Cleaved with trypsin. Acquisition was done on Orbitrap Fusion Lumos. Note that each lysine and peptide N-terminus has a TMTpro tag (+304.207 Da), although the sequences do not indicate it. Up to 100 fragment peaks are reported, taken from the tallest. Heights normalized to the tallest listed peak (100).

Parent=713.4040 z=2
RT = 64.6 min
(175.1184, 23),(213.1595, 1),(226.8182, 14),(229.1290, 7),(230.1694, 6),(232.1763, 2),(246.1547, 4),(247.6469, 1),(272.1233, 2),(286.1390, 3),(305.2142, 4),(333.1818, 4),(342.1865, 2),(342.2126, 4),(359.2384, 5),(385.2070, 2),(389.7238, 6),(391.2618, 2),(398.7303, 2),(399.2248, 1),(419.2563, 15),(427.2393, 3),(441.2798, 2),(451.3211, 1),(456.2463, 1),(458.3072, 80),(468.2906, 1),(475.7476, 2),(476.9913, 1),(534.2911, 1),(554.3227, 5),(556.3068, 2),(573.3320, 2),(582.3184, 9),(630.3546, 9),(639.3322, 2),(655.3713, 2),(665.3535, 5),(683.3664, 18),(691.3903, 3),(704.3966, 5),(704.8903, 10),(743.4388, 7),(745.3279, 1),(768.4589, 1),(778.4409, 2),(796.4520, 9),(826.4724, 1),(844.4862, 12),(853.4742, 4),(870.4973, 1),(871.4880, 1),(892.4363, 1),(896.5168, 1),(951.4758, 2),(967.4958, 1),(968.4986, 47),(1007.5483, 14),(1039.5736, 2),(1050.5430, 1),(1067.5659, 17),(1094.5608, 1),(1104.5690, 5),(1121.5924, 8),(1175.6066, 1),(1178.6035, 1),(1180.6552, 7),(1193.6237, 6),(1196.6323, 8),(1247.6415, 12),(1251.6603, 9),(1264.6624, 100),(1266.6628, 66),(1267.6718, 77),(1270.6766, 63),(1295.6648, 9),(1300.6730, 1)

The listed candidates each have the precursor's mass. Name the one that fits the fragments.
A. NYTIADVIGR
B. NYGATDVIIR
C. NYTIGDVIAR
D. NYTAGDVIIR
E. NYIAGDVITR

C. The b and y ions that match come to 9 for A, 6 for B, 17 for C, 7 for D and 5 for E.

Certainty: 99%
Peak identities: y1 at 175.1184, int VI at 213.1595, y2-NH3 at 229.1290, y2 at 246.1547, int GDV at 272.1233, int IGD at 286.1390, whole tag at 305.2142, y3-NH3 at 342.2126, y3 at 359.2384, int IGDV at 385.2070, a1 at 391.2618, int DVIA at 399.2248, b1 at 419.2563, y4-NH3 at 441.2798, y4 at 458.3072, a2 at 554.3227, y5-NH3 at 556.3068, y5 at 573.3320, b2 at 582.3184, y6 at 630.3546, a3 at 655.3713, b3-H2O at 665.3535, b3 at 683.3664, parent-H2O++ at 704.3966, parent-NH3++ at 704.8903, y7 at 743.4388, a4 at 768.4589, b4-H2O at 778.4409, b4 at 796.4520, y8-H2O at 826.4724, y8 at 844.4862, b5 at 853.4742, b6-NH3 at 951.4758, b6 at 968.4986, y9 at 1007.5483, a7 at 1039.5736, b7-NH3 at 1050.5430, b7 at 1067.5659, b8 at 1180.6552